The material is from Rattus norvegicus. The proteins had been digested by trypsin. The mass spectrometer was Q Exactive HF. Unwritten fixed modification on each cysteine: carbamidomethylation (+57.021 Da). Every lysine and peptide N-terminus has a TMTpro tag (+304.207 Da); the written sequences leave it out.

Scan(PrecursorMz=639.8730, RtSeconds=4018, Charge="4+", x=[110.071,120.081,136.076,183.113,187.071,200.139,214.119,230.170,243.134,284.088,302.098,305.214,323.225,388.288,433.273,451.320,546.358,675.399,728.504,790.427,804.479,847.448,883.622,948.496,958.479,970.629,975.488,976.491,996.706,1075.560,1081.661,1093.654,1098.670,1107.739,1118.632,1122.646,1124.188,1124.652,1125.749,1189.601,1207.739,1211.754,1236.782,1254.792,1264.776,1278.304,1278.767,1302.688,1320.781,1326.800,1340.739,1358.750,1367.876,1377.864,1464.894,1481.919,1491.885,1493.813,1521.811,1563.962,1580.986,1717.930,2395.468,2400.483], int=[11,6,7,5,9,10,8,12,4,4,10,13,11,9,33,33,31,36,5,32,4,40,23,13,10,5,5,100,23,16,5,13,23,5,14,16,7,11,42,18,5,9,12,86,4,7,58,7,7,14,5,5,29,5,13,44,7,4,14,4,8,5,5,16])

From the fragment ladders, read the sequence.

For precursor m/z 639.8730 and charge 4+: neutral mass 2555.463 Da.

y series read C-terminus first; origin at water plus a proton (19.018):
y1 451.320: +432.302 = K(+304.21)
y2 883.622: +432.302 = K(+304.21)
y3 996.706: +113.084 = L/I
y4 1125.749: +129.043 = E
y5 1254.792: +129.043 = E
y6 1367.876: +113.084 = L/I
y7 1481.919: +114.043 = N
y8 1580.986: +99.067 = V
MH+ - last y ion: 975.48 = unidentified residues

b ions: N-terminus first, starting mass one proton (1.007):
b1 433.273: +432.266 = Q with the terminal +304.21
b2 546.358: +113.085 = L/I
b3 675.399: +129.041 = E
b4 790.427: +115.028 = possibly D
b5 847.448: +57.021 = G
b6 976.491: +129.043 = E
b7 1075.560: +99.069 = V
b8 1189.601: +114.041 = N
b9 1302.688: +113.087 = L/I

Partial sequence: QLE{115.028}GEVNLEELKK. Mass does not tell L from I, so L stands for either.

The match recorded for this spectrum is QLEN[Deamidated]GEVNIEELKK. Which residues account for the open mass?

115.028: N[Deamidated], 115.027 by calculation
Total: 2555.463 Da calculated, 2555.463 Da from the precursor.

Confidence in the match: very high, 99%
Fragment ions: {"187.071": "internal GE", "214.119": "internal VN", "243.134": "internal LE", "284.088": "internal EN[Deamidated]G-18", "302.098": "internal EN[Deamidated]G", "305.214": "whole tag", "433.273": "b1", "451.320": "y1", "546.358": "b2", "675.399": "b3", "790.427": "b4", "804.479": "internal EELK", "847.448": "b5", "883.622": "y2", "948.496": "a6", "958.479": "b6-18", "976.491": "b6", "996.706": "y3", "1075.560": "b7", "1107.739": "y4-18", "1125.749": "y4", "1189.601": "b8", "1236.782": "y5-18", "1254.792": "y5", "1302.688": "b9", "1367.876": "y6", "1464.894": "y7-17", "1481.919": "y7", "1563.962": "y8-17", "1580.986": "y8"}